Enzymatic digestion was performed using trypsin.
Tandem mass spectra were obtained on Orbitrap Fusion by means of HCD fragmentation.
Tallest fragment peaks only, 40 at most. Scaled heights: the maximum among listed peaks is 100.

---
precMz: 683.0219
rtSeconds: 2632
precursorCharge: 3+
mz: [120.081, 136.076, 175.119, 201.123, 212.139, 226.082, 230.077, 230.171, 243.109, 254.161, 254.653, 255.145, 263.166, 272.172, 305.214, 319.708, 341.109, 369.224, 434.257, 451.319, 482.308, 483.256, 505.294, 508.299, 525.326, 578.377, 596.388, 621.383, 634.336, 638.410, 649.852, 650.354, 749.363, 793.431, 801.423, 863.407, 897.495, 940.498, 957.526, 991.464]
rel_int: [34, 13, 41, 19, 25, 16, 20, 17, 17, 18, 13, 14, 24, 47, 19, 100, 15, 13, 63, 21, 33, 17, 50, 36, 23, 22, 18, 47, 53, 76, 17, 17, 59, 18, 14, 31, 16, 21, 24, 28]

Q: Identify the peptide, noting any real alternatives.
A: [TMTpro]-EAEDNQVFGDLPRPR 0.99

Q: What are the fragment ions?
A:
* 120.081 = imm(F)
* 175.119 = y1
* 230.077 = int DN
* 243.109 = int NQ
* 254.161 = y2-H2O
* 254.653 = y4-NH3 2+
* 255.145 = y2-NH3
* 263.166 = y4 2+
* 272.172 = y2
* 305.214 = intact tag
* 319.708 = y5 2+
* 434.257 = b1
* 505.294 = b2
* 508.299 = y4-NH3
* 525.326 = y4
* 621.383 = y5-NH3
* 634.336 = b3
* 638.410 = y5
* 649.852 = y11 2+
* 650.354 = y11 2+ iso1
* 749.363 = b4
* 793.431 = y7-NH3
* 863.407 = b5
* 940.498 = y8-NH3
* 957.526 = y8
* 991.464 = b6

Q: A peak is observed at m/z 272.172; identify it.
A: m/z 272.172 is identified as y2, representing the last 2 residues (PR), charge 1+.

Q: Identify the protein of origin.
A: AKT1 substrate 1 (Proline-rich) (Predicted), isoform CRA_e (Akt1s1_predicted, A6JAT0), residues 315 to 329 (other genes whose proteins hold it: 1).

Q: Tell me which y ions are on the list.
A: y1, y2, y4, y5, y8 and y11.

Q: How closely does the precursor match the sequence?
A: That is an error of -0.8 ppm, since the calculated m/z is 683.0224.